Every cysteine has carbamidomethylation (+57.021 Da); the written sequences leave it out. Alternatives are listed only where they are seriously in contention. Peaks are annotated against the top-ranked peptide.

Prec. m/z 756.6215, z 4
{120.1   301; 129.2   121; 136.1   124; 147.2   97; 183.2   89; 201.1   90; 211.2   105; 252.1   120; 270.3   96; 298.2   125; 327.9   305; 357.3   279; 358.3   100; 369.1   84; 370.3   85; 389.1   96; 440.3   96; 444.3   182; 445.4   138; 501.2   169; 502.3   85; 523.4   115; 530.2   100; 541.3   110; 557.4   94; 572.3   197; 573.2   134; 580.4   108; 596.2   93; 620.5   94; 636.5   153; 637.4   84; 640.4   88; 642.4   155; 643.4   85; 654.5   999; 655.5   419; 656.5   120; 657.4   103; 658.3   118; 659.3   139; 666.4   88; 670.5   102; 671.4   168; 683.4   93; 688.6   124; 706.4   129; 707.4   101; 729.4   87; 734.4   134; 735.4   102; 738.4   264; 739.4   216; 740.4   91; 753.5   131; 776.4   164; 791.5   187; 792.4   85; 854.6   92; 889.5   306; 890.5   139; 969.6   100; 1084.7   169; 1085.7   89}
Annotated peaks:
mz,ion
147.2,y1+ +K
357.3,y3+ +PL
444.3,y4+ +S
557.4,y5+ +L
654.5,y6+ +P
327.9,y6++
753.5,y7+ +V
854.6,y8+ +T
969.6,y9+ +D
1084.7,y10+ +D
776.4,b6+
889.5,b7+ +I
129.2,y1-H2O+
636.5,y6-H2O+
530.2,b4-H2O+
791.5,b7-H3PO4+
666.4,b13-H3PO4++
120.1,F immonium
637.4,y6-H2O+ isotope
655.5,y6+ isotope
792.4,b7-H3PO4+ isotope
890.5,b7+ isotope
Assignment: HKS[+79.9663]DVEIPATVTAFSFEDDTVPLSPLK
How sure: 0.95
Modifications: phosphorylation on S3; Calculated monoisotopic mass: 3022.4577 Da; Precursor mass error: -0.2 ppm; Explained intensity: 48%; Source protein: Gamma-adducin (ADD3, Q9UEY8); Precursor neutral mass: 3022.457 Da

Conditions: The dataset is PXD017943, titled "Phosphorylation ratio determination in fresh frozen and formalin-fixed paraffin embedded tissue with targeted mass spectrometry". The analysed material came from Homo sapiens. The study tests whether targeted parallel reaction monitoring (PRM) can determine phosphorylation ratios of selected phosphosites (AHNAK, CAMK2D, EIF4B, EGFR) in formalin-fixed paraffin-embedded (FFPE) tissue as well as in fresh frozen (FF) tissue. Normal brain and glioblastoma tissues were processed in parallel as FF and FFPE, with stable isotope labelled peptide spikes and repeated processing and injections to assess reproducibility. Conditions of this sample: material: fresh frozen brain tissue; clinical group: normal brain. For these measurements the instrument was Orbitrap Fusion Lumos. MS2 resolution: low (0.5 m/z tolerance).